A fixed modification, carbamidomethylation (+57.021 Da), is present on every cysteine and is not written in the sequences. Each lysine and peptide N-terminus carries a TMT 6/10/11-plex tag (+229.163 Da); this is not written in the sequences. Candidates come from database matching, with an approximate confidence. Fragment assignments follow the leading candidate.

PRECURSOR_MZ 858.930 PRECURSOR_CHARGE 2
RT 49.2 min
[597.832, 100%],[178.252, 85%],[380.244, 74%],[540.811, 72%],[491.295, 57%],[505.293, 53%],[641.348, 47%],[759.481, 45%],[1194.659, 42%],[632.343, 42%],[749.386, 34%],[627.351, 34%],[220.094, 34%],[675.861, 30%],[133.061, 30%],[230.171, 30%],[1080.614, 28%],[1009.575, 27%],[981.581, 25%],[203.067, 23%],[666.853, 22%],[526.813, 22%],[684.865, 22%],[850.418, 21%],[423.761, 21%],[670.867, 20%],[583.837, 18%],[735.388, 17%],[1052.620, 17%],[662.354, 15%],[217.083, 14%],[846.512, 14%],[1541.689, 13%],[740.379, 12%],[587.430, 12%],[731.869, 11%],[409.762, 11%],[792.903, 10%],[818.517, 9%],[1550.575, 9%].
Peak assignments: b7 2+ = 597.832 | b6 2+ = 540.811 | b8 2+ = 641.348 | b3 = 759.481 | b7 = 1194.659 | b8-H2O 2+ = 632.343 | b10 2+ = 749.386 | y2 = 220.094 | b9-H2O 2+ = 675.861 | y1 = 133.061 | tag ion = 230.171 | b6 = 1080.614 | b5 = 1009.575 | a5 = 981.581 | y2-NH3 = 203.067 | b9 2+ = 684.865 | precursor-NH3 2+ = 850.418 | a6 = 1052.620 | internal-SE = 217.083 | b4 = 846.512 | b10-H2O 2+ = 740.379 | b1 = 587.430 | b11 2+ = 792.903 | a4 = 818.517
Suggested sequence: KGDSYANSSESN
Conf.: 0.99
Modified residues: only the fixed ones
Elemental formula: C65[13C]8H115N17[15N]2O28
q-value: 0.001
From protein: Inner-membrane translocator (Dhaf_2829, B8FXD4)
Location: 298-309
Neutral mass: 1715.845 Da
Stretches of unproven order: G2-D3

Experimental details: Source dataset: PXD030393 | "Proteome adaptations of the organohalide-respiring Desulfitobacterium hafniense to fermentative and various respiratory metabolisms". Derived from Desulfitobacterium hafniense DCB-2. Conditions of this sample: strain: DCB-2; material: cells; extract: OFF-Gel peptide fraction; fraction: 01. Proteolytic enzyme: trypsin. Measured on Orbitrap Fusion Lumos (HCD).